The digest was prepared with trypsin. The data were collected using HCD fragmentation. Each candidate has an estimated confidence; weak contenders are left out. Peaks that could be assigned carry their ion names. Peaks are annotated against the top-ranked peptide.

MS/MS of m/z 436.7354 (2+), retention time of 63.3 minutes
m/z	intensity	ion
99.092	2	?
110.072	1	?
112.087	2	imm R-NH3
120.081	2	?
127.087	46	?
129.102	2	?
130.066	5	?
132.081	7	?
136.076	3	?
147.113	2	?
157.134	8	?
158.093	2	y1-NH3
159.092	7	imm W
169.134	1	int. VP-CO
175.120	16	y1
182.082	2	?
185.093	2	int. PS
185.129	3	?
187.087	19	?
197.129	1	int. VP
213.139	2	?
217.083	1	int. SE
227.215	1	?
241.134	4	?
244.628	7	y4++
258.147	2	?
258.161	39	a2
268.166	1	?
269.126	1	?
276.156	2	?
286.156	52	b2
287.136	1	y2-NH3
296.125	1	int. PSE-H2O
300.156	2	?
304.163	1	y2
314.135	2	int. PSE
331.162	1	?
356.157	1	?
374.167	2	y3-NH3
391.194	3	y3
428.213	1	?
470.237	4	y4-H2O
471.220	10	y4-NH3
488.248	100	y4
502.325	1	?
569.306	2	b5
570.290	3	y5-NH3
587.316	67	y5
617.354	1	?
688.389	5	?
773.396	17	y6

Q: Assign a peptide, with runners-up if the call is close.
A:
1) VWVPSER 99%

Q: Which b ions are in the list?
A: b2 and b5.

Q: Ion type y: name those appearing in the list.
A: y1, y2, y3, y4, y5 and y6.

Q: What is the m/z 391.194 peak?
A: The signal at m/z 391.194 corresponds to y3, namely the last 3 residues (SER), charge 1+.

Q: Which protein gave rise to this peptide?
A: Myosin-10 isoform X1 (myh10, A0A8M3BA62), residues 39 to 45 (shared; other genes: 1).